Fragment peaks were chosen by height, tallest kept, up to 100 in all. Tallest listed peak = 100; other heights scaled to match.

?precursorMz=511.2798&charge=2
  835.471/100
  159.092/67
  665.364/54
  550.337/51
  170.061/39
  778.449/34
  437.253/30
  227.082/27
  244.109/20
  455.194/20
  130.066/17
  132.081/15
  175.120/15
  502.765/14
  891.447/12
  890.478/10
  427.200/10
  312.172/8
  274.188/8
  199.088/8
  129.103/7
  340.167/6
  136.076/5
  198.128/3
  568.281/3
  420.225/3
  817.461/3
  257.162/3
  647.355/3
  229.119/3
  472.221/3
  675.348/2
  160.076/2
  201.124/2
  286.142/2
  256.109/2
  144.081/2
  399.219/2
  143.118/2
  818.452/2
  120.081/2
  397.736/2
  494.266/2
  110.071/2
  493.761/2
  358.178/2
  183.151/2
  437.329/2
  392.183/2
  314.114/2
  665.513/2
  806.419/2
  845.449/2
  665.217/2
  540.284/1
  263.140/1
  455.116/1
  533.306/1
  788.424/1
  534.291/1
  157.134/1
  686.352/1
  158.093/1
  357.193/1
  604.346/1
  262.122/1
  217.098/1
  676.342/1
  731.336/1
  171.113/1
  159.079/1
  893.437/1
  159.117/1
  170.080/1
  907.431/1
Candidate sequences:
- WGLDLYVR [almost certain]
Mods: none; Bond coverage: 7 of 7; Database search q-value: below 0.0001; Taxon: Nitratidesulfovibrio vulgaris; Stretches of unproven order: none
Marked peaks: 136.076 (immonium Y), 143.118 (GL-CO internal), 158.093 (y1-NH3), 159.092 (immonium W), 171.113 (GL internal), 175.120 (y1), 201.124 (LD-CO internal), 229.119 (LD internal), 244.109 (b2), 257.162 (y2-NH3), 263.140 (YV internal), 274.188 (y2), 286.142 (GLD internal), 357.193 (b3), 392.183 (DLY internal), 420.225 (y3-NH3), 437.253 (y3), 472.221 (b4), 502.765 (precursor-NH3++), 533.306 (y4-NH3), 550.337 (y4), 647.355 (y5-H2O), 665.364 (y5), 778.449 (y6), 817.461 (y7-H2O), 835.471 (y7)

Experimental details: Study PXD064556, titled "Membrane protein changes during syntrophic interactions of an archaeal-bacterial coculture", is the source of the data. The study's record names Nitratidesulfovibrio vulgaris str. Hildenborough and Methanococcus maripaludis S2. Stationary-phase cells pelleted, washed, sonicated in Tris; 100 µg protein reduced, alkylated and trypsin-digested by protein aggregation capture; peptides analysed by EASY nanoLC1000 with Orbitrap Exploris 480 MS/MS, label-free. Sample conditions: material: whole cells; medium: CCMA medium, anaerobic, 37 °C; time: stationary phase. Digestion protease: trypsin. MS instrument: Orbitrap Exploris 480 | fragmentation: HCD.